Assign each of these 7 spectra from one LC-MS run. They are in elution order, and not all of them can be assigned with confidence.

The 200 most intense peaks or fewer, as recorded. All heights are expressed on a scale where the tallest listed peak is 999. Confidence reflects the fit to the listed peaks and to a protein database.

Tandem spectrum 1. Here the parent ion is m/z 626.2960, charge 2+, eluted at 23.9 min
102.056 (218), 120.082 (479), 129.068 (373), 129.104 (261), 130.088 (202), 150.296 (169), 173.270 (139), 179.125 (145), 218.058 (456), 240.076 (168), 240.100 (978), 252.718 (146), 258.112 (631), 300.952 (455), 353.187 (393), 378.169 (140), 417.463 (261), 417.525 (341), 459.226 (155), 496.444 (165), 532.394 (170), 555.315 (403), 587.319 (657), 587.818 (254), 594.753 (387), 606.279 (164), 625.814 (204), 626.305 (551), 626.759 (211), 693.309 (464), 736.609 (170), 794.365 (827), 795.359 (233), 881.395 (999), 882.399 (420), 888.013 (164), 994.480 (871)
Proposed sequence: EQLSTSEENSK
How sure: firm, 98%
Lower-ranked matches: none close
Elemental formula: C49H82N14O24
Calculated mass: 1250.5626 Da
Matched intensity: 49%
Observed mass: 1250.577 Da
Interpreted peaks: 606.279 -> y5, 693.309 -> y6, 794.365 -> y7, 881.395 -> y8, 994.480 -> y9, 258.112 -> b2, 129.104 -> y1-H2O, 130.088 -> y1-NH3, 459.226 -> y4-H2O, 240.100 -> b2-H2O, 353.187 -> b3-H2O, 102.056 -> a1, 882.399 -> y8 iso1

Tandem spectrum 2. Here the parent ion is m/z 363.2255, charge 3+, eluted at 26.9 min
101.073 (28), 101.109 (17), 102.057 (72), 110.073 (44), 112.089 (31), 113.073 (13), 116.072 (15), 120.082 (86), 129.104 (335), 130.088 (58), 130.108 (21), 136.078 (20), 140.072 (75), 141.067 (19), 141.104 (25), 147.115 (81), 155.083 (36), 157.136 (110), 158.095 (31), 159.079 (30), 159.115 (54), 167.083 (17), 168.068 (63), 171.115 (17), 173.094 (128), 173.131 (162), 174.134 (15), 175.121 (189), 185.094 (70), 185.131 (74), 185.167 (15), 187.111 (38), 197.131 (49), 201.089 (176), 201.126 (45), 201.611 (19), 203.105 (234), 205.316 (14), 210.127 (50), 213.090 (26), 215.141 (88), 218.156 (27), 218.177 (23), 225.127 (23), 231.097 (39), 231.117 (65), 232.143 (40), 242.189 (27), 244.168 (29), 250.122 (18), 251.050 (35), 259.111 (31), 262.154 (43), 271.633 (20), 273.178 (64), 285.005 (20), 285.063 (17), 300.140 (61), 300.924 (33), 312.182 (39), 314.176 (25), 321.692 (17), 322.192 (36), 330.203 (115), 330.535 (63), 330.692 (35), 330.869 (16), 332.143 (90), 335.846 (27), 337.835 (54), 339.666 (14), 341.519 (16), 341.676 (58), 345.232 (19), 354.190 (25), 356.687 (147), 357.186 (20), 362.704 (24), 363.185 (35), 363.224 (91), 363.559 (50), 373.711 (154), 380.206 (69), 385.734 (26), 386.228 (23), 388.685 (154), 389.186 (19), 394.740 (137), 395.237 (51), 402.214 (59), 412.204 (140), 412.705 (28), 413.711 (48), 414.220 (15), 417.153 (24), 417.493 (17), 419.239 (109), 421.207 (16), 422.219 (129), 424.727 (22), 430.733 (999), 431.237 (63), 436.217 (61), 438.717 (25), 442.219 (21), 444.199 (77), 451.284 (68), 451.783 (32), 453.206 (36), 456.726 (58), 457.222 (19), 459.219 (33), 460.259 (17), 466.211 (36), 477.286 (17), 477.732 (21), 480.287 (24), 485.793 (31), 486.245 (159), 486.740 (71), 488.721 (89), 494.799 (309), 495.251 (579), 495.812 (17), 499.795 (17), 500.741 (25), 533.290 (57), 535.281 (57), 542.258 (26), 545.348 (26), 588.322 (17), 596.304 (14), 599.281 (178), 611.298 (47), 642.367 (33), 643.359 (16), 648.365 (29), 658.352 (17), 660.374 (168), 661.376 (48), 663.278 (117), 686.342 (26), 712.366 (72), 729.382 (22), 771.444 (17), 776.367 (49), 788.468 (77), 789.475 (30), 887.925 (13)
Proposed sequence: TTLINLISGR
How sure: speculative, 30%
Lower-ranked matches: none close
Observed mass: 1086.655 Da
Interpreted peaks: 175.121 -> y1, 232.143 -> y2, 545.348 -> y5, 273.178 -> y5(2+), 330.203 -> y6(2+), 203.105 -> b2, 158.095 -> y1-NH3, 642.367 -> y6-NH3, 185.094 -> b2-H2O, 363.224 -> p(3+), 112.089 -> imm(R-NH3), 363.559 -> p(3+) iso1
Likely interfering peptide: IAELGM(ox)M(ox)HR (3+, m/z 363.85): 185.131 -> b2, 312.182 -> y2, 314.176 -> b3, 459.219 -> y3, 663.278 -> y5, 776.367 -> y6

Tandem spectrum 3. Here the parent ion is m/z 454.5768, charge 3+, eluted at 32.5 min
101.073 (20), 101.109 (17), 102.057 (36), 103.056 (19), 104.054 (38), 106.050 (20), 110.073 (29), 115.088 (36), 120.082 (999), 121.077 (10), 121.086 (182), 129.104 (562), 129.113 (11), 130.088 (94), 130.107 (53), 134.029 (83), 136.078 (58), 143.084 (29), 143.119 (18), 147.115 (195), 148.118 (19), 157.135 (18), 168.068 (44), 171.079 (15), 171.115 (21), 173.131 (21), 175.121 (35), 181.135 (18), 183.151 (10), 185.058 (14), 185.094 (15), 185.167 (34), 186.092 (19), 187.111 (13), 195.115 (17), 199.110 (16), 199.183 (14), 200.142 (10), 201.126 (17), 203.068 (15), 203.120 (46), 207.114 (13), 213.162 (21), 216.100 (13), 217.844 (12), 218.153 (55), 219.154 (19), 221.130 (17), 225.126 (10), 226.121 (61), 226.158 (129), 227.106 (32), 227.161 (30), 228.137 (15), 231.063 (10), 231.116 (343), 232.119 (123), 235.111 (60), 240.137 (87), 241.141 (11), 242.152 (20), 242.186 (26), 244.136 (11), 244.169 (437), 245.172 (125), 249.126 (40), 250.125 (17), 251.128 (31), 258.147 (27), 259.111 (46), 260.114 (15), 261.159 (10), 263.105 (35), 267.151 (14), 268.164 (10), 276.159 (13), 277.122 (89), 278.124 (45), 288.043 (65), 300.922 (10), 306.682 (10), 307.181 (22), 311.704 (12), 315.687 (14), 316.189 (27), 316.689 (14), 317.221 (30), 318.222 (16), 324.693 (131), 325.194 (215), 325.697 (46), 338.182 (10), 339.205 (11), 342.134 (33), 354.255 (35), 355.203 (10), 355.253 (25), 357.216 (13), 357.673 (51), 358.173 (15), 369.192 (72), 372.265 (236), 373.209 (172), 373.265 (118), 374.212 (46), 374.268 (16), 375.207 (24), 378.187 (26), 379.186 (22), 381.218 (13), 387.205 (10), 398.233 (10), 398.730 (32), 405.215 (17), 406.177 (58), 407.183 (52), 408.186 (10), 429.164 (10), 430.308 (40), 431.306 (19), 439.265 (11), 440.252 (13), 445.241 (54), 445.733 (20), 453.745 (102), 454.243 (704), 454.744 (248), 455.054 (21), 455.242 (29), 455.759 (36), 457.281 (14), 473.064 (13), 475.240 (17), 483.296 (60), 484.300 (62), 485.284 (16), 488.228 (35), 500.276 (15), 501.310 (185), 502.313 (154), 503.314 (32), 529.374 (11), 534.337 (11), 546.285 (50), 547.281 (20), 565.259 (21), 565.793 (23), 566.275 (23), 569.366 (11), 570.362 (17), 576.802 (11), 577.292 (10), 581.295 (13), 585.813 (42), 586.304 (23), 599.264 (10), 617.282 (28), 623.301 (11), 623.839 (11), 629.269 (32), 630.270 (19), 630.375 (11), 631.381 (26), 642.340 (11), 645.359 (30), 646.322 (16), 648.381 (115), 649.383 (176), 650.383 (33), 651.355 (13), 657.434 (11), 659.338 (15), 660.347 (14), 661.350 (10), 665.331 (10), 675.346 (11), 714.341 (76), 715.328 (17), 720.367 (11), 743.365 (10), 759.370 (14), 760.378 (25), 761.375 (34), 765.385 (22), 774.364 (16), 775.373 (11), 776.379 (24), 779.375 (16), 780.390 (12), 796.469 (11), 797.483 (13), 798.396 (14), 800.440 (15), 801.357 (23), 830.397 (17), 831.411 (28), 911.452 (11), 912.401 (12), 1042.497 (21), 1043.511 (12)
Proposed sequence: no confident match
Observed mass: 1360.709 Da

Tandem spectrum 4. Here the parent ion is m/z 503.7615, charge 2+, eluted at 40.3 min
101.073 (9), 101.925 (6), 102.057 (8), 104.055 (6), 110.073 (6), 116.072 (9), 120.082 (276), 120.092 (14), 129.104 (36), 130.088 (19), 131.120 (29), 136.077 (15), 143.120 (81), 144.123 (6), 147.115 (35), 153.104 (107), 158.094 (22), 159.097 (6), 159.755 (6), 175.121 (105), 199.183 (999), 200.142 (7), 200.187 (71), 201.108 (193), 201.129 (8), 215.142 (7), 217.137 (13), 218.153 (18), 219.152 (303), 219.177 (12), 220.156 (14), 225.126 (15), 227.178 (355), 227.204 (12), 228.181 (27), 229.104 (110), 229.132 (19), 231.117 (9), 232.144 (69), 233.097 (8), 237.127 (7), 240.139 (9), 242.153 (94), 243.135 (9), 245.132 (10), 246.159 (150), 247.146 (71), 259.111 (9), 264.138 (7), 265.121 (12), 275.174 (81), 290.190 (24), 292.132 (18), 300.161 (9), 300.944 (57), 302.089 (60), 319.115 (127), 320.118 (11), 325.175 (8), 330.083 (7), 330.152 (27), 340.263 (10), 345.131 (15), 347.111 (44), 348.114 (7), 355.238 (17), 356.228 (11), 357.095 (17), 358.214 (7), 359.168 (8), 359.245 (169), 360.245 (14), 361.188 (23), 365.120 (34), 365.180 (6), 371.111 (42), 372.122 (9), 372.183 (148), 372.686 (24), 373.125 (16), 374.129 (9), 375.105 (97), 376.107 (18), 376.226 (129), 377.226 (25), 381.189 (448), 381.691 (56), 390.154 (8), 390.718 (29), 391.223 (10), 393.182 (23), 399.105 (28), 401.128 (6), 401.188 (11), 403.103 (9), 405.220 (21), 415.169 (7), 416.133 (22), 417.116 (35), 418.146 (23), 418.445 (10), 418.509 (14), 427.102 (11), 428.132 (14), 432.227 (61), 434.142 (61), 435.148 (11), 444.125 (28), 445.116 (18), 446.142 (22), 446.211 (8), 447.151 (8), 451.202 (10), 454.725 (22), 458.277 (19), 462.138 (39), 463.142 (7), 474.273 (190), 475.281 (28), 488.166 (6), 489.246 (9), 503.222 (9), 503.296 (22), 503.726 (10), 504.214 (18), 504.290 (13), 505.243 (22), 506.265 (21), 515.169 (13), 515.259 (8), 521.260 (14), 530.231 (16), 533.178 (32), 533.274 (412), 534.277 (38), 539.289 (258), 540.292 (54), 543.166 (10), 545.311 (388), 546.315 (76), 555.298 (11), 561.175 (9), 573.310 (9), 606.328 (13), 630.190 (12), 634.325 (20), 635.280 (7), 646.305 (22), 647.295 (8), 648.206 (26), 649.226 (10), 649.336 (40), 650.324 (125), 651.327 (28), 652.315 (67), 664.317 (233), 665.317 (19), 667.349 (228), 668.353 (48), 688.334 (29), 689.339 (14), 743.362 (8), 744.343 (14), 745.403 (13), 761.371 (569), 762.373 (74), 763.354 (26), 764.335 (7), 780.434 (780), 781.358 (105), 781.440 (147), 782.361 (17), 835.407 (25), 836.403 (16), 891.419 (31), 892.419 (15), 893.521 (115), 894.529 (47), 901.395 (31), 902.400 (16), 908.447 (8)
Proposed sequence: none found
Observed mass: 1005.508 Da

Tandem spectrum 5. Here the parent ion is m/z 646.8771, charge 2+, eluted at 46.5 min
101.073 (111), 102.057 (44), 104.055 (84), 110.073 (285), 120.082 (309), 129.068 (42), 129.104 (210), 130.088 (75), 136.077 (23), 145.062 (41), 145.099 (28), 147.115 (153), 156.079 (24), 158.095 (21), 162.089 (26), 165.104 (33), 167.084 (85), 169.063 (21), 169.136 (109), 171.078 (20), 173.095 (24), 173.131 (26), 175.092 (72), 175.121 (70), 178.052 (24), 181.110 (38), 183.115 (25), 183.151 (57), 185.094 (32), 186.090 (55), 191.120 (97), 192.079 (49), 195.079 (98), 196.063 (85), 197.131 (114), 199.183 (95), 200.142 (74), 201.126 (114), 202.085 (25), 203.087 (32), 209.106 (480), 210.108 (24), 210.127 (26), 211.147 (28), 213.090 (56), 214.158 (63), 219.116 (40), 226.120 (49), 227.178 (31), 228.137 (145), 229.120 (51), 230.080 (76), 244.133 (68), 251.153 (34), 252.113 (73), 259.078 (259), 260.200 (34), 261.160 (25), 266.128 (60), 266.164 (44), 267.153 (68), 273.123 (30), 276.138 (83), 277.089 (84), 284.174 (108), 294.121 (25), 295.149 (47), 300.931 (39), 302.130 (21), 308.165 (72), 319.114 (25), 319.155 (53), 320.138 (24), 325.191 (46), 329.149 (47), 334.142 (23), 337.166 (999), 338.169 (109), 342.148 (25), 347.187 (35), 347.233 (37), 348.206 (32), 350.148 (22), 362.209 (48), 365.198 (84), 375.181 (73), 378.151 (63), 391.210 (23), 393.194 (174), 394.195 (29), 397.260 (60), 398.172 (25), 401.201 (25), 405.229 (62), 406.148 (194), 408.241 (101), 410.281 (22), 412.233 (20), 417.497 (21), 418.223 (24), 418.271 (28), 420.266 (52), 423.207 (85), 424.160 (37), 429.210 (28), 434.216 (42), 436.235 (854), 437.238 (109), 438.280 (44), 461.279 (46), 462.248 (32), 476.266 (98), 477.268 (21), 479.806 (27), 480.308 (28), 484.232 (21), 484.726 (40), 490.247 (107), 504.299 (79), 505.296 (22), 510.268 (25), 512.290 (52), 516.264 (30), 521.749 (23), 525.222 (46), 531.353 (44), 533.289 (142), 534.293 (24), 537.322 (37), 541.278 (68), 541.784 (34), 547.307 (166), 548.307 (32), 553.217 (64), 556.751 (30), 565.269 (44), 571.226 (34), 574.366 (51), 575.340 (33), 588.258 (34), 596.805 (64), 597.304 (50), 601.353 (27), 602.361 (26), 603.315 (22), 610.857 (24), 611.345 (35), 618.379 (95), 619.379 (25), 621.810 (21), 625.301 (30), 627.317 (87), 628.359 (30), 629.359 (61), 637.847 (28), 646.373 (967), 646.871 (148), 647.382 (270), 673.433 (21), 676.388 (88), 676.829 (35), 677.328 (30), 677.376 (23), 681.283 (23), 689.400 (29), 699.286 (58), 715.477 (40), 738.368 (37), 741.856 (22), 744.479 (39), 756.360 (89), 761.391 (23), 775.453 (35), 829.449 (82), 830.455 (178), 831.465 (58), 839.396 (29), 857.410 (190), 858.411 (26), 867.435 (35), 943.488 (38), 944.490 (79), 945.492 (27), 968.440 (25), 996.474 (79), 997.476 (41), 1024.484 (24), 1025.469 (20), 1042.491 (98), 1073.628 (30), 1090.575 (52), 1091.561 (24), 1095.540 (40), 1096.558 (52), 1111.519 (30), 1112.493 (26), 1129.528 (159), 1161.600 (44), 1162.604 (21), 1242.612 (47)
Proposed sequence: no peptide assigned
Observed mass: 1291.740 Da

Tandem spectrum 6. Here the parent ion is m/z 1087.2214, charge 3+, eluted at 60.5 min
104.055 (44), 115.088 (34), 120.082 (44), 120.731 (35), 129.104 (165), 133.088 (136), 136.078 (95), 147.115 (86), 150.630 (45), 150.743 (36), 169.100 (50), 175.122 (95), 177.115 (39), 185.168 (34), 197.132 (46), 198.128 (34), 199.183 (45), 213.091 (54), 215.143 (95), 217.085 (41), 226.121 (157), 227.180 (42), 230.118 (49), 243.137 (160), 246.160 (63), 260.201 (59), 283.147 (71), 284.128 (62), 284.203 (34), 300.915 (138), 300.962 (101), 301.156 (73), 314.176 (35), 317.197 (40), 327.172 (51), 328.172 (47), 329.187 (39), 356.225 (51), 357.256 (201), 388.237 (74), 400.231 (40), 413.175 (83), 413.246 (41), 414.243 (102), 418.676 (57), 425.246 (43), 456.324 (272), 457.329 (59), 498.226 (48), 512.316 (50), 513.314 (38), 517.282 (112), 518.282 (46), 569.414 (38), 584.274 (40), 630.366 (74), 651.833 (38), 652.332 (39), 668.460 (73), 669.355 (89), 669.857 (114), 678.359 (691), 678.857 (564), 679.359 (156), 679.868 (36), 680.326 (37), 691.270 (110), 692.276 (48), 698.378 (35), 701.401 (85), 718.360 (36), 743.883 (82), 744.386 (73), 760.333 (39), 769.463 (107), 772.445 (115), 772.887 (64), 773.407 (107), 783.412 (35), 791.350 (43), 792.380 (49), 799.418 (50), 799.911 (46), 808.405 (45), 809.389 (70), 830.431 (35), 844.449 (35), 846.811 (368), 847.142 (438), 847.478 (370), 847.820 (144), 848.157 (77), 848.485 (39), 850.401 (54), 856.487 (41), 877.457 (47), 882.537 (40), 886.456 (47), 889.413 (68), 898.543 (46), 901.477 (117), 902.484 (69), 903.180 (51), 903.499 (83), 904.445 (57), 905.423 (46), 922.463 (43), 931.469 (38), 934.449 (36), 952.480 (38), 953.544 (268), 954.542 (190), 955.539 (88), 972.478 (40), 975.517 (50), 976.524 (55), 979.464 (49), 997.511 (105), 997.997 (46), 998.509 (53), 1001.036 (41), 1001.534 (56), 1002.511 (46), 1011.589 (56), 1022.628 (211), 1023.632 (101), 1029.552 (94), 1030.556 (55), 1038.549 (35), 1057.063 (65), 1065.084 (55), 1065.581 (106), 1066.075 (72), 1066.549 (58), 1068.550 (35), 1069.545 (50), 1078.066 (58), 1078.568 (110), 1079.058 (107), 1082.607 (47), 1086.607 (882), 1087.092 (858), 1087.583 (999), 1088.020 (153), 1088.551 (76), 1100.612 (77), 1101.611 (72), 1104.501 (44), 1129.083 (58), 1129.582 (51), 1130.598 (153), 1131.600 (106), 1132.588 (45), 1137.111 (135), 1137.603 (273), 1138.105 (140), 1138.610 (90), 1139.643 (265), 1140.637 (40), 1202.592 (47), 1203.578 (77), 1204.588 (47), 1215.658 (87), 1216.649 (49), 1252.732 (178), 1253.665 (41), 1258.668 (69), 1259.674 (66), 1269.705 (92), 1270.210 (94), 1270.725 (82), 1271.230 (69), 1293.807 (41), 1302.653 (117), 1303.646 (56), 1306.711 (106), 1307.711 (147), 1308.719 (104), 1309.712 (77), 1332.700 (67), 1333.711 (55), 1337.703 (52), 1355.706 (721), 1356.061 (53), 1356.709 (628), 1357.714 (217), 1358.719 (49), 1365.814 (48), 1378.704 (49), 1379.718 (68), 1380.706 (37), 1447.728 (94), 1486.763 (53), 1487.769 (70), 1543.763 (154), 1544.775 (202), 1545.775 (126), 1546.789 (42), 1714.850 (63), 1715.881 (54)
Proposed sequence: unidentified
Observed mass: 3258.642 Da

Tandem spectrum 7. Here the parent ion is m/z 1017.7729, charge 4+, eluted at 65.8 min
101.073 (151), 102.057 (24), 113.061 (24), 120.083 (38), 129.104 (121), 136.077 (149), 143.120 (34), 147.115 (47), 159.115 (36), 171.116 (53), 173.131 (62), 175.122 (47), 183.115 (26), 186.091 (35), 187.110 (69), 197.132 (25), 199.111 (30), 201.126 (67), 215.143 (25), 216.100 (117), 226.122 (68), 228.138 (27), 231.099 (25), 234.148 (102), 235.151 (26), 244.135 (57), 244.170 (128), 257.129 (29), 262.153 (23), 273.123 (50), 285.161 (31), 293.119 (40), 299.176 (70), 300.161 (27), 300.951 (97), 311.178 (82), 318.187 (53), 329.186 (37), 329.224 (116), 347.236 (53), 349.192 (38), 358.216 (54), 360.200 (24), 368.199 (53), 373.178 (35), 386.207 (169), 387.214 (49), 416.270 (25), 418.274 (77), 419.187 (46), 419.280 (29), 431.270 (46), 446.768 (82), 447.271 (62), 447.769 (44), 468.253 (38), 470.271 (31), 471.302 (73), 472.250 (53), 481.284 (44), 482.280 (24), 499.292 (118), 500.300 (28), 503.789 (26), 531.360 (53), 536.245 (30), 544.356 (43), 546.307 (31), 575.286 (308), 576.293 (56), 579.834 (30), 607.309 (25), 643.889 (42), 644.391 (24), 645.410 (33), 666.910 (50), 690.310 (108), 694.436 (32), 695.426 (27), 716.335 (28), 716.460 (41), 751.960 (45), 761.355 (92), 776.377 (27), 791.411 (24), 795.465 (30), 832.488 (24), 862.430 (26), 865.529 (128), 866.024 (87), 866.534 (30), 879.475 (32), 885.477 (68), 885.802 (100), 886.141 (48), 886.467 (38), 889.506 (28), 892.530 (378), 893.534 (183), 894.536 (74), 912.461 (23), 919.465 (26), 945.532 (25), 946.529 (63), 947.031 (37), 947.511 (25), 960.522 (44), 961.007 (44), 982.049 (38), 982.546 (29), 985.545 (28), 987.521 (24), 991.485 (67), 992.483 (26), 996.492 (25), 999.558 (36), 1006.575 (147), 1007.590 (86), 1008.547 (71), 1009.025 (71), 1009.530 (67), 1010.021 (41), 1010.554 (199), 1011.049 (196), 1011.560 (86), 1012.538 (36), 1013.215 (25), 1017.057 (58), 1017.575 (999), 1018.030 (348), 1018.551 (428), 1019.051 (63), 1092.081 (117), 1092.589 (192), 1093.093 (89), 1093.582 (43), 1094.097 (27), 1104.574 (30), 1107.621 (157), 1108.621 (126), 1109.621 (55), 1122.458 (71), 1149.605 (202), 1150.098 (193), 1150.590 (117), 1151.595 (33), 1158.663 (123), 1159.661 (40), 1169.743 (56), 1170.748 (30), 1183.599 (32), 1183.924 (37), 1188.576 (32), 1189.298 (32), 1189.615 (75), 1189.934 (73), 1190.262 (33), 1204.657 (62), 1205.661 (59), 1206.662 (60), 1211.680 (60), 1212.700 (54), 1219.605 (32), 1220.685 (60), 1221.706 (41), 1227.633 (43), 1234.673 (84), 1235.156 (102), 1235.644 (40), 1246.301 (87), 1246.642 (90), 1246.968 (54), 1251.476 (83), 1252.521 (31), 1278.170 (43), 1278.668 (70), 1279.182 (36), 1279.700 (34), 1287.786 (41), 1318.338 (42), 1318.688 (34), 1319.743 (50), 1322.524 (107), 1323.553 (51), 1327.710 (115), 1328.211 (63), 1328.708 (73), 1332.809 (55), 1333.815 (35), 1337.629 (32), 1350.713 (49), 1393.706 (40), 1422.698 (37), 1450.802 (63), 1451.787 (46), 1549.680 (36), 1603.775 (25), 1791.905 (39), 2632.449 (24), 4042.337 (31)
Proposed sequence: ISQGIYQAELDTESQQLQNPTFINELTNPTYLALSK
How sure: good, 90%
Lower-ranked matches: none close
Elemental formula: C180H283N45O62
Calculated mass: 4067.0375 Da
Matched intensity: 25%
Observed mass: 4067.062 Da
Interpreted peaks: 147.115 -> y1, 234.148 -> y2, 347.236 -> y3, 418.274 -> y4, 531.360 -> y5, 694.436 -> y6, 795.465 -> y7, 892.530 -> y8, 446.768 -> y8(2+), 1006.575 -> y9, 503.789 -> y9(2+), 1107.621 -> y10, 201.126 -> b2, 329.186 -> b3, 386.207 -> b4, 499.292 -> b5, 129.104 -> y1-H2O, 329.224 -> y3-H2O, 183.115 -> b2-H2O, 311.178 -> b3-H2O, 368.199 -> b4-H2O, 481.284 -> b5-H2O, 173.131 -> a2, 358.216 -> a4, 471.302 -> a5, 273.123 -> internal SQG, 299.176 -> internal QGI, 470.271 -> internal INEL, 101.073 -> imm(Q), 102.057 -> imm(E), 120.083 -> imm(F), 136.077 -> imm(Y), 235.151 -> y2 iso1, 387.214 -> b4 iso1, 419.280 -> y4 iso1, 447.271 -> y8(2+) iso1, 447.769 -> y8(2+) iso2, 500.300 -> b5 iso1, 893.534 -> y8 iso1, 894.536 -> y8 iso2, 1108.621 -> y10 iso1, 1109.621 -> y10 iso2

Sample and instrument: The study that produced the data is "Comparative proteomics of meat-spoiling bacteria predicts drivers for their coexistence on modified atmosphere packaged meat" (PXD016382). Sample conditions: material: bacterial cells; medium: meat simulation medium; time: exponential growth phase. Digestion was done with trypsin. For these measurements the instrument was Q Exactive HF-X and fragmentation was done by HCD.